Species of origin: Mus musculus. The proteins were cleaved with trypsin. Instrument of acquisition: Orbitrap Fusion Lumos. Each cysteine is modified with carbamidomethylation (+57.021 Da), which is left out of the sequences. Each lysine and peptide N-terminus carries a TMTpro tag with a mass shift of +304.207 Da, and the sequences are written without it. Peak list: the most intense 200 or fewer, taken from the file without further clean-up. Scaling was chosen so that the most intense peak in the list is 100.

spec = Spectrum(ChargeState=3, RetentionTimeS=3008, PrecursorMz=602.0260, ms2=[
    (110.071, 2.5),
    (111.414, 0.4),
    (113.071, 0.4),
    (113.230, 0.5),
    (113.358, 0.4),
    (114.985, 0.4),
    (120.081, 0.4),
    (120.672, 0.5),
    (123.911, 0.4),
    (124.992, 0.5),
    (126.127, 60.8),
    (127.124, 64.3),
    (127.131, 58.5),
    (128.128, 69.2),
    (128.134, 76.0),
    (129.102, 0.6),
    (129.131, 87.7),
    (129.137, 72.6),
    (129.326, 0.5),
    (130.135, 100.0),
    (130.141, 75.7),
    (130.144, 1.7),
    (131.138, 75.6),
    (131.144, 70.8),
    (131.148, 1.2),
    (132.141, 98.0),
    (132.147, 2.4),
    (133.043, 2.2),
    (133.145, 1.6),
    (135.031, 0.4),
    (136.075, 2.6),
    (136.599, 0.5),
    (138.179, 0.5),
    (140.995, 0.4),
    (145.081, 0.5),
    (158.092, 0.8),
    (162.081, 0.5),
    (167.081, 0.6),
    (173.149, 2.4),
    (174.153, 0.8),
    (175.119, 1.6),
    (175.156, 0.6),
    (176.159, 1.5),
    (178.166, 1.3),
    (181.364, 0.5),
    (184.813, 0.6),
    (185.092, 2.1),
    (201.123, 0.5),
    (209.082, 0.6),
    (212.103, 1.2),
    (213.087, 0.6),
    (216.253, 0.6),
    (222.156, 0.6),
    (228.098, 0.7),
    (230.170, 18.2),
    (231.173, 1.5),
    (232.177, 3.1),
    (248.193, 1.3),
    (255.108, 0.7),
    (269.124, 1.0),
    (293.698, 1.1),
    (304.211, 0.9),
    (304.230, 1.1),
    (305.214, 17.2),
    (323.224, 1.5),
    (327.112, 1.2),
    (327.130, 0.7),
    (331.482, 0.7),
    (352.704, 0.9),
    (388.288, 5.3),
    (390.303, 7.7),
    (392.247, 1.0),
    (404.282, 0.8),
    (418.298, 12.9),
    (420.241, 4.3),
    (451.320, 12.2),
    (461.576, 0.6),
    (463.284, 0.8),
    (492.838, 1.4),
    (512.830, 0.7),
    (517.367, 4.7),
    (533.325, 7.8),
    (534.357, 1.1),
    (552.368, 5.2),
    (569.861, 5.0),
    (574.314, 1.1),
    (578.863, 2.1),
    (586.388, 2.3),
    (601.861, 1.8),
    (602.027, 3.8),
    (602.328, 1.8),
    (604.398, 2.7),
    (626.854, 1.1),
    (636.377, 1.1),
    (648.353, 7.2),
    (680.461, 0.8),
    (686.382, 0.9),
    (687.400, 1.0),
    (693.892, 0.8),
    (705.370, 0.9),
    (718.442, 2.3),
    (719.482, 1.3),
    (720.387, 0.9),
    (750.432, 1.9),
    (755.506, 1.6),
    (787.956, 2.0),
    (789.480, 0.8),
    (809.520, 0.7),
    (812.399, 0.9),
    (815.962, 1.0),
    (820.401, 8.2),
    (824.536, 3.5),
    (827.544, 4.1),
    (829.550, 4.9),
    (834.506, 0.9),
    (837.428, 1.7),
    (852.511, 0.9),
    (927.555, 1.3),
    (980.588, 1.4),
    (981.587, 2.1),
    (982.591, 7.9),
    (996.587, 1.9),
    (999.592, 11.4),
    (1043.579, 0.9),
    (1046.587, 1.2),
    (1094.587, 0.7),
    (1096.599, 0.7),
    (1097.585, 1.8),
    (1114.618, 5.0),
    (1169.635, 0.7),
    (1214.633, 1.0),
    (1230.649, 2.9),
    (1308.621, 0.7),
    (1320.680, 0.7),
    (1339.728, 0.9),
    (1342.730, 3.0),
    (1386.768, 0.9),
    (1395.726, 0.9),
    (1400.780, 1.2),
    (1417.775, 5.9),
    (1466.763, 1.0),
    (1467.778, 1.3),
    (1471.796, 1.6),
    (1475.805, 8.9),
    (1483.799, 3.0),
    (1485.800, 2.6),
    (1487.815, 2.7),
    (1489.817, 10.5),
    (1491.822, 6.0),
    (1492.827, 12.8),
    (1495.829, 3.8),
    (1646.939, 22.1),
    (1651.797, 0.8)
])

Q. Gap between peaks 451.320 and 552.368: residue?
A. Observed difference: 101.048. Matching residue: threonine (T). Residue mass: 101.048.

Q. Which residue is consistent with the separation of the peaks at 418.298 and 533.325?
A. Spacing 115.027 -> aspartate (D), residue mass 115.027.

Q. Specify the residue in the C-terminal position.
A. Lysine, symbol K.

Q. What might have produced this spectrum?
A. IDDGDKTK
Posterior probability: 99%

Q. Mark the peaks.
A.
reporter ion 126.127
reporter ion 127.124
reporter ion 127.131
reporter ion 128.128
reporter ion 128.134
reporter ion 129.131
reporter ion 129.137
reporter ion 130.135
reporter ion 130.141
reporter ion 130.144
reporter ion 131.138
reporter ion 131.144
reporter ion 131.148
reporter ion 132.141
reporter ion 132.147
reporter ion 133.145
intact tag 305.214
a1 390.303
b1 418.298
y1 451.320
y3^2+ 492.838
b2 533.325
y2-H2O 534.357
y2 552.368
y5-H2O^2+ 569.861
y5^2+ 578.863
precursor^3+ 602.027
b6^2+ 626.854
y6^2+ 636.377
b3 648.353
y7^2+ 693.892
b4 705.370
int(DGDK) 720.387
b5 820.401
y7 1386.768